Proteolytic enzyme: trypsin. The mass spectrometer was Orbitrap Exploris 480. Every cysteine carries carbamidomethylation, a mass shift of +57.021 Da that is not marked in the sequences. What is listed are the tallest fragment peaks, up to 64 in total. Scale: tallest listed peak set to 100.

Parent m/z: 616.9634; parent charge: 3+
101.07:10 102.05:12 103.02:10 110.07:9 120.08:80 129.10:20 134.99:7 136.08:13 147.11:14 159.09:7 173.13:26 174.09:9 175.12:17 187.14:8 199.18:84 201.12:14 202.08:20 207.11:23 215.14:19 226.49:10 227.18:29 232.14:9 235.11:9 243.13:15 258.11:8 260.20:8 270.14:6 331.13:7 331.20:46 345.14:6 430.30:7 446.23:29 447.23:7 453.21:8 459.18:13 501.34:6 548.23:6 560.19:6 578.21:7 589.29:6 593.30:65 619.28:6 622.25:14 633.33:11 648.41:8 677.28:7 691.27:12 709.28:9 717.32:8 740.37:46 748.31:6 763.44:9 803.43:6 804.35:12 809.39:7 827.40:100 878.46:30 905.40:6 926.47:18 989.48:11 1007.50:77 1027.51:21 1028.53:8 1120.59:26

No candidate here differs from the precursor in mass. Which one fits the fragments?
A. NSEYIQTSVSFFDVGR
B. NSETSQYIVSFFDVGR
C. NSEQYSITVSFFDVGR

C
Matched b and y ions per candidate: 10 for A, 10 for B and 14 for C.

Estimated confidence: high
What each peak is: 101.07 -> Imm-Q | 102.05 -> Imm-E | 120.08 -> Imm-F | 136.08 -> Imm-Y | 173.13 -> SI-CO internal | 174.09 -> a2 | 175.12 -> y1 | 187.14 -> IT-CO internal | 201.12 -> SI internal | 202.08 -> b2 | 207.11 -> SF-CO internal | 215.14 -> IT internal | 232.14 -> y2 | 235.11 -> SF internal | 258.11 -> EQ internal | 331.13 -> b3 | 331.20 -> y3 | 345.14 -> SEQ internal | 446.23 -> y4 | 459.18 -> b4 | 593.30 -> y5 | 622.25 -> b5 | 691.27 -> b6-H2O | 709.28 -> b6 | 740.37 -> y6 | 804.35 -> b7-H2O | 809.39 -> y7-H2O | 827.40 -> y7 | 905.40 -> b8-H2O | 926.47 -> y8 | 1027.51 -> y9
Another precursor seems to contribute: ILEDDFAVALK, 2+, precursor 617.34. Ions: 147.11 -> y1 | 227.18 -> b2 | 260.20 -> y2 | 430.30 -> y4 | 501.34 -> y5 | 648.41 -> y6 | 763.44 -> y7 | 878.46 -> y8 | 1007.50 -> y9 | 1120.59 -> y10